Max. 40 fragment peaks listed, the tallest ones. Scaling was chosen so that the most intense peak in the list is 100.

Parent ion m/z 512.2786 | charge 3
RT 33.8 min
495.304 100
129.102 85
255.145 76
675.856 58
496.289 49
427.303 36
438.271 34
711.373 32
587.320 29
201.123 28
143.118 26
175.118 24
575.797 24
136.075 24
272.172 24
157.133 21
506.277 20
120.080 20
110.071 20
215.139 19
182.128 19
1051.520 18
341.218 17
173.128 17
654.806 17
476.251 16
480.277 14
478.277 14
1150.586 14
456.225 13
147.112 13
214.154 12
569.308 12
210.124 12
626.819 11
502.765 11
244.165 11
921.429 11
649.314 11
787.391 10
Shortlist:
1. LATVVNDE(cam)RFVSK, 40%
2. LATVVND(cam)ERFVSK, 30%
Neutral mass: 1533.814 Da
Marked peaks (best match): y1 147.112, y4 480.277, y8 1051.520, y9 1150.586, y9 2+ 575.797, y11 2+ 675.856, y12 2+ 711.373, y1-H2O 129.102, a2 157.133, prec-H2O 3+ 506.277, immonium F 120.080

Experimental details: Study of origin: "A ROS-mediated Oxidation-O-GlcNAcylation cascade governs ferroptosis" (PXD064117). Taxonomy: Homo sapiens. Sample conditions: material: immunoprecipitated FOXK2 protein; extract: FOXK2 immunoprecipitation, S-Trap digest. Proteins were cut into peptides with trypsin. Run on Orbitrap Fusion Lumos, fragmented with HCD.